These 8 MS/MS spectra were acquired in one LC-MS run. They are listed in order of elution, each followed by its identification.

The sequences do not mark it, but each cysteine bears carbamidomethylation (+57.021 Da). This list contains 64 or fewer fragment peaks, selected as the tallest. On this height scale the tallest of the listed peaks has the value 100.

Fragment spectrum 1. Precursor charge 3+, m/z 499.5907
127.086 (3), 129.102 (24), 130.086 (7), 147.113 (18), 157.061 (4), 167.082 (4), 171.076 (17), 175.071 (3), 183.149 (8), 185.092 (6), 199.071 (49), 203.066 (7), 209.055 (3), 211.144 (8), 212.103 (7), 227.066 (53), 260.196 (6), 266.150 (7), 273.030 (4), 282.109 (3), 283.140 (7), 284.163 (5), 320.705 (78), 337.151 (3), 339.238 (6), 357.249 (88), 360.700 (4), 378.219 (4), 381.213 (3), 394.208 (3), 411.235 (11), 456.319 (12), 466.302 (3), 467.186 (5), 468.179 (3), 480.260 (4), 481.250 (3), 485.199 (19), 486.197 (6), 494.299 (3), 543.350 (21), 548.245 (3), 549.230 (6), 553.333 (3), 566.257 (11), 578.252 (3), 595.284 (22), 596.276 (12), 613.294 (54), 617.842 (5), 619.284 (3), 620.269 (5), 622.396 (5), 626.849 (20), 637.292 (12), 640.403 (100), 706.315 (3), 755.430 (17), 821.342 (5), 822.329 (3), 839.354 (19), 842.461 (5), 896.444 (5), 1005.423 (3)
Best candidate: [+42.0106]-SDKPNASDPSVPLK (confident)
Calculated monoisotopic mass: 1495.7518 Da
Error: -1.0 ppm
Observed mass: 1495.750 Da
Stretches of unproven order: S1-D2, K3-A6
Ions assigned: 640.40: y6 | 357.25: y3 | 320.71: y6^2 | 227.07: b2-H2O | 129.10: y1-H2O | 543.35: y5 | 626.85: y12^2 | 839.35: b8-H2O | 485.20: int PNASD | 147.11: y1 | 755.43: y7 | 456.32: y4 | 637.29: b6-H2O | 411.24: int KPNA | 566.26: b5-H2O | 211.14: int PL | 183.15: int PL-CO | 130.09: y1-NH3 | 203.07: int SD | 283.14: int PNA | 266.15: int PSV-H2O | 212.10: int PN | 260.20: y2 | 339.24: y3-H2O | 185.09: int PS | 617.84: y12-H2O^2 | 622.40: y6-H2O | 284.16: int PSV | 842.46: y8 | 167.08: int PS-H2O | 378.22: y7^2 | 381.21: int PSVP | 175.07: int SD-CO | 494.30: int PSVPL | 619.28: b12^2

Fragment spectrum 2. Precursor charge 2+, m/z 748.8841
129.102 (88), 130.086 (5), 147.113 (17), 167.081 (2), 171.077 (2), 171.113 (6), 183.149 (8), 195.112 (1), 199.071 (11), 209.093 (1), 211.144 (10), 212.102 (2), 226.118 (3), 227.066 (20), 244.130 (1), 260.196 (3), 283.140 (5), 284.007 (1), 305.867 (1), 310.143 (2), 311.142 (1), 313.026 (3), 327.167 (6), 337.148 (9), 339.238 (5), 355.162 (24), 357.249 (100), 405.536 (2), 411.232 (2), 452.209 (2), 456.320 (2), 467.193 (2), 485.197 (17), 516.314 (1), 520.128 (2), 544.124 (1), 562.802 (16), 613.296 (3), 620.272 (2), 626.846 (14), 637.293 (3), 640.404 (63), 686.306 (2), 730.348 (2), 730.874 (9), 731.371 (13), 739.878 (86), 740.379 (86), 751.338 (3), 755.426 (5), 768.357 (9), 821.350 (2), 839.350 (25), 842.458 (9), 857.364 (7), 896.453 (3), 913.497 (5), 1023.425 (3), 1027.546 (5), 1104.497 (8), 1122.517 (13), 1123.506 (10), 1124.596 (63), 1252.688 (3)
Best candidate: [+42.0106]-SDKPNASDPSVPLK (confident)
Calculated monoisotopic mass: 1495.7518 Da
Error: +1.2 ppm
Observed mass: 1495.754 Da
Stretches of unproven order: S1-D2, P9-S10
Ions assigned: 357.25: y3 | 129.10: y1-H2O | 740.38: precursor-NH3^2 | 739.88: precursor-H2O^2 | 1124.60: y11 | 640.40: y6 | 839.35: b8-H2O | 355.16: b3-H2O | 227.07: b2-H2O | 147.11: y1 | 485.20: int PNASD | 562.80: y11^2 | 626.85: y12^2 | 1122.52: b11-H2O | 211.14: int PL | 842.46: y8 | 183.15: int PL-CO | 857.36: b8 | 130.09: y1-NH3 | 1027.55: y10 | 913.50: y9 | 283.14: int PNA | 339.24: y3-H2O | 755.43: y7 | 1252.69: y12 | 260.20: y2 | 637.29: b6-H2O | 456.32: y4 | 212.10: int PN | 411.23: int KPNA | 452.21: b4-H2O | 244.13: int DK

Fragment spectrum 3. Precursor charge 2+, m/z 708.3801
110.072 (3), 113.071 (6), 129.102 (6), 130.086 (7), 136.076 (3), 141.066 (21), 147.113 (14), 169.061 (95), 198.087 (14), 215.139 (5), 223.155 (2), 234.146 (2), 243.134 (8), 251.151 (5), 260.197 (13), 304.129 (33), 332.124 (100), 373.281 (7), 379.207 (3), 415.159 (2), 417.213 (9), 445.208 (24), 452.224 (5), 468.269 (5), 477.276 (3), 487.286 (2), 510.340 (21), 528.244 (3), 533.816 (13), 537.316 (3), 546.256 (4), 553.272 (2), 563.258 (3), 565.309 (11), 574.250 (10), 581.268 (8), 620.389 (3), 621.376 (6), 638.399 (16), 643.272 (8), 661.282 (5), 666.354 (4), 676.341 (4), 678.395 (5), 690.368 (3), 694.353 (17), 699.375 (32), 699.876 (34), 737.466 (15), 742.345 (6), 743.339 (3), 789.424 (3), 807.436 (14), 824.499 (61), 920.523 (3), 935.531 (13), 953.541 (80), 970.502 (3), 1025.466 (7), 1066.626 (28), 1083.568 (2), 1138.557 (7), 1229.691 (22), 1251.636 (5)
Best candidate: [+42.0106]-SGYIESVQHILK (confident)
Calculated monoisotopic mass: 1414.7456 Da
Error: +0.0 ppm
Observed mass: 1414.746 Da
Stretches of unproven order: S1-G2
Ions assigned: 332.12: b3-H2O | 169.06: b2-H2O | 953.54: y8 | 824.50: y7 | 699.88: precursor-H2O^2 isotope | 699.38: precursor-H2O^2 | 1066.63: y9 | 445.21: b4-H2O | 1229.69: y10 | 510.34: y4 | 638.40: y5 | 737.47: y6 | 147.11: y1 | 260.20: y2 | 533.82: y9^2 | 935.53: y8-H2O | 574.25: b5-H2O | 243.13: int IE | 1025.47: b9-H2O | 1138.56: b10-H2O | 373.28: y3 | 130.09: y1-NH3 | 621.38: y5-NH3 | 129.10: y1-H2O | 452.22: int SVQH | 1251.64: b11-H2O | 468.27: y8-H2O^2 | 661.28: b6-H2O | 251.15: int HI | 215.14: int IE-CO | 136.08: Y immonium | 379.21: int QHI | 477.28: y8^2 | 110.07: H immonium | 223.16: int HI-CO

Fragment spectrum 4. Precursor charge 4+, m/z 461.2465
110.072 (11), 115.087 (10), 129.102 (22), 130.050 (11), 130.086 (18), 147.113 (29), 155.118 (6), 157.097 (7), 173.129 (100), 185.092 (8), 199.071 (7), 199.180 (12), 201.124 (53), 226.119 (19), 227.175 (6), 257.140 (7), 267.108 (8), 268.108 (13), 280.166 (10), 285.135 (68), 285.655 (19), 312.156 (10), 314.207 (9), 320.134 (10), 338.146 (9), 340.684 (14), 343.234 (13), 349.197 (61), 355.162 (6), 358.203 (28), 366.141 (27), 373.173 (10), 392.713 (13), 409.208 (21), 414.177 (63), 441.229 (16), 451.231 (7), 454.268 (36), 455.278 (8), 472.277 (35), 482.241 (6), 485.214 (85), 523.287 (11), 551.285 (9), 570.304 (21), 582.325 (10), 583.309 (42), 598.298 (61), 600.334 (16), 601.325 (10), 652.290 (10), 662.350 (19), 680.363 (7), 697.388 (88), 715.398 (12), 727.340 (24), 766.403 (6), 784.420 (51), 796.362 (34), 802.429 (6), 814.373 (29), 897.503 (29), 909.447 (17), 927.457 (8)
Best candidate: FHEALESILSPQETLK (confident)
Calculated monoisotopic mass: 1840.9571 Da
Error: -0.1 ppm
Observed mass: 1840.957 Da
Stretches of unproven order: F1-H2, P11-L15
Ions assigned: 173.13: int SI-CO | 697.39: y6-H2O | 485.21: b4 | 285.14: b2 | 414.18: b3 | 349.20: y6-H2O^2 | 598.30: b5 | 201.12: int SI | 784.42: y7-H2O | 472.28: y4-H2O | 796.36: b7-H2O | 897.50: y8-H2O | 814.37: b7 | 147.11: y1 | 358.20: y6^2 | 727.34: b6 | 129.10: y1-H2O | 570.30: a5 | 226.12: int PQ | 130.09: y1-NH3 | 909.45: b8-H2O | 600.33: y5-H2O | 392.71: y7-H2O^2 | 343.23: y3-H2O | 715.40: y6 | 199.18: int IL-CO | 110.07: H immonium | 601.33: y5-NH3 | 320.13: int HEA-H2O | 314.21: int SIL | 338.15: int HEA | 267.11: int HE | 927.46: b8 | 185.09: int SP | 157.10: int SP-CO | 451.23: int HEAL | 257.14: a2 | 802.43: y7 | 355.16: int PQE | 227.18: int IL

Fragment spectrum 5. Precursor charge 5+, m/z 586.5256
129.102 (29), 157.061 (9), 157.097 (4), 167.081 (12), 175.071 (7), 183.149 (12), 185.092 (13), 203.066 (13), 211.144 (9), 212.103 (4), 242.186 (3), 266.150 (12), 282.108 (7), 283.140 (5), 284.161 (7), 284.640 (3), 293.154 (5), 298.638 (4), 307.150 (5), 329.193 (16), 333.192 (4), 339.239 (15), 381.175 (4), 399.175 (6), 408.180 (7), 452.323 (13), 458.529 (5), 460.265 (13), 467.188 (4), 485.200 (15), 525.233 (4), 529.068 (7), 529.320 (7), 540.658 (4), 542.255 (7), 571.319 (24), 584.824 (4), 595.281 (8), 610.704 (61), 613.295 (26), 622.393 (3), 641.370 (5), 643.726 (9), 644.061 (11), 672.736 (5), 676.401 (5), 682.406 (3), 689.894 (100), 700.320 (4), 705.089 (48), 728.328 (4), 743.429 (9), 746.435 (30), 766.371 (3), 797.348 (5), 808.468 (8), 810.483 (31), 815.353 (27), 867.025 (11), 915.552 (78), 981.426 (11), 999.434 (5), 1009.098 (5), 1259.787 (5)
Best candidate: SDKPNASDPSVPLKIPLQRNVIPSVTR (probable)
Calculated monoisotopic mass: 2927.6193 Da
Error: -9.4 ppm
Observed mass: 2927.592 Da
Stretches of unproven order: S1-D2, K3-N5, V11-R27
Ions assigned: 815.35: b8 | 613.30: b6 | 203.07: b2 | 981.43: b10-H2O | 644.06: y17^3 | 595.28: b6-H2O | 175.07: a2 | 542.26: b5 | 408.18: b8^2 | 399.18: b8-H2O^2 | 797.35: b8-H2O | 999.43: b10 | 1009.10: y18^2 | 307.15: b6^2 | 525.23: b5-NH3 | 700.32: b7 | 298.64: b6-NH3^2

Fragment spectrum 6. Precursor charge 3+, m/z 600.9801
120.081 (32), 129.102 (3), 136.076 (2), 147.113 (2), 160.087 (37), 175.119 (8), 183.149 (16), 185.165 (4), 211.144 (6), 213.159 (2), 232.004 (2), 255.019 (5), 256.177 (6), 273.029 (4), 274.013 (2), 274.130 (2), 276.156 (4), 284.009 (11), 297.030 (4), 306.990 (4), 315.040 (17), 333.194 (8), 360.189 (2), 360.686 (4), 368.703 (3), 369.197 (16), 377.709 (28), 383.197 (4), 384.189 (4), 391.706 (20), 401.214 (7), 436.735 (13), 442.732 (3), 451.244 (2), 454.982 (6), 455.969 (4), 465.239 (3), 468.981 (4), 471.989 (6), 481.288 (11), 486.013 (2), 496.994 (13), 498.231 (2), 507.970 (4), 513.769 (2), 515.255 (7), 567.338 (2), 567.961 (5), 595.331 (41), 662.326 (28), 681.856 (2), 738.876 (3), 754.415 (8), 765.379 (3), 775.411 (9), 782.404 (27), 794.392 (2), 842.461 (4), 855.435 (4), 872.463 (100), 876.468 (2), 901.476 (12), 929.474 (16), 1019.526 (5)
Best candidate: RVPQN[+0.9840]WFPIFNPER (probable) or RVPQ[+0.9840]NWFPIFNPER (unlikely)
These differ only in where the modification sits.
Calculated monoisotopic mass: 1799.9107 Da
Error: +4.3 ppm
Observed mass: 1799.918 Da
Stretches of unproven order: R1-V2, P3-Q4, N5-W6, P12-E13
Ions assigned, assuming the first: 872.46: y7 | 120.08: b2-NH3^2 | 662.33: y5 | 183.15: int PI-CO | 436.74: y7^2 | 481.29: b4 | 775.41: y6 | 175.12: y1 | 401.21: y3 | 515.26: y4 | 256.18: b2 | 211.14: int PI | 1019.53: y8 | 384.19: y3-NH3 | 855.44: y7-NH3 | 465.24: b7^2 | 498.23: y4-NH3

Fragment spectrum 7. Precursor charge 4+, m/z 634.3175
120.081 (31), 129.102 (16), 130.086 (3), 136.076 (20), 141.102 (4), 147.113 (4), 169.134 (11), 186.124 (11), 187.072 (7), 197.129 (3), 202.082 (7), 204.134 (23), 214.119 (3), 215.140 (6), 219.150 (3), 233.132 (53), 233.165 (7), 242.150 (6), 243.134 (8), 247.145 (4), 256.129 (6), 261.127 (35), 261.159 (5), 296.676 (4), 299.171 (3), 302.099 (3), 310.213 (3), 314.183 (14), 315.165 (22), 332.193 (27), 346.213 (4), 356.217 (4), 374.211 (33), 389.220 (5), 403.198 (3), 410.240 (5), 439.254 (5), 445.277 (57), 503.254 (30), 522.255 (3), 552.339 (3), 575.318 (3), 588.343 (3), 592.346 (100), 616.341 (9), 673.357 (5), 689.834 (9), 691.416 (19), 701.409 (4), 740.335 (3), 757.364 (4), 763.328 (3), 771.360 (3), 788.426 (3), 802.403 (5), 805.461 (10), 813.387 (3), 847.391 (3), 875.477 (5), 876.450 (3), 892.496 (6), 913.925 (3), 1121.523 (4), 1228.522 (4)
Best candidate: M[+15.9949]ILELGEDGFKEYTSNVFLQGK (confident)
Calculated monoisotopic mass: 2533.2410 Da
Error: -0.1 ppm
Observed mass: 2533.241 Da
Stretches of unproven order: M1-I2, D8-F10, K11-E12
Ions assigned: 592.35: y5 | 445.28: y4 | 233.13: a2 | 261.13: b2 | 374.21: b3 | 120.08: F immonium | 503.25: b4 | 332.19: y3 | 204.13: y2 | 315.17: y3-NH3 | 136.08: Y immonium | 691.42: y6 | 129.10: y1-H2O | 314.18: y3-H2O | 186.12: y2-H2O | 805.46: y7 | 689.83: b12^2 | 616.34: b5 | 243.13: int LE | 187.07: int GE | 233.17: int FL-CO | 202.08: int SN | 215.14: int LE-CO | 242.15: int LQ | 892.50: y8 | 261.16: int FL | 673.36: b6 | 389.22: int FLQ | 802.40: b7 | 439.25: b4-CH4SO | 346.21: y6^2 | 296.68: y5^2 | 1121.52: b10 | 147.11: y1 | 247.15: int VF | 356.22: int ILE | 588.34: a5 | 197.13: b2-CH4SO | 310.21: b3-CH4SO | 552.34: b5-CH4SO | 788.43: y7-NH3 | 299.17: int LQG | 302.10: int GED | 219.15: int VF-CO | 522.26: int KEYT | 575.32: y5-NH3 | 771.36: b13^2 | 130.09: y1-NH3 | 214.12: int NV

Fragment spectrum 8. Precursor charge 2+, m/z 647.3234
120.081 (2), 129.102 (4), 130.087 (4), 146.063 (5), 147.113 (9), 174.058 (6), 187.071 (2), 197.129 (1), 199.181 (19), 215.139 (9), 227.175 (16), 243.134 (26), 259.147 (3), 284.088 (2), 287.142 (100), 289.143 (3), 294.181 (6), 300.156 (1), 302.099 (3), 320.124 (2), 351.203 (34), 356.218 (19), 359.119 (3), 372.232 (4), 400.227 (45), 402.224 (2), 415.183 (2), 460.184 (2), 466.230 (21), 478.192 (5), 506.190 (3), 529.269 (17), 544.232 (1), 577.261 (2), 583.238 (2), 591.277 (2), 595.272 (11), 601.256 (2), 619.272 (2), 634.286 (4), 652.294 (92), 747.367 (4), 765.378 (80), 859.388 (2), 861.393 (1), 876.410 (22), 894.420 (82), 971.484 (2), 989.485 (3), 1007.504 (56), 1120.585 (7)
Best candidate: [+42.0106]-MILELGEDGFK (confident)
Calculated monoisotopic mass: 1292.6322 Da
Error: +0.0 ppm
Observed mass: 1292.632 Da
Stretches of unproven order: none
Ions assigned: 287.14: b2 | 652.29: y6 | 894.42: y8 | 765.38: y7 | 1007.50: y9 | 400.23: b3 | 351.20: y3 | 243.13: int LE | 876.41: y8-H2O | 466.23: y4 | 356.22: int ILE | 199.18: int IL-CO | 529.27: b4 | 227.18: int IL | 595.27: y5 | 147.11: y1 | 215.14: int LE-CO | 1120.59: y10 | 294.18: y2 | 174.06: b1 | 146.06: a1 | 129.10: y1-H2O | 747.37: y7-H2O | 634.29: y6-H2O | 372.23: a3 | 130.09: y1-NH3 | 302.10: int GED | 989.49: y9-H2O | 259.15: a2 | 359.12: int GEDG | 577.26: y5-H2O | 415.18: int LGED | 187.07: int GE | 120.08: F immonium | 320.12: int DGF | 284.09: int GED-H2O | 300.16: int ELG

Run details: Organism: Homo sapiens. For digestion, trypsin was used. Fragmentation method: HCD.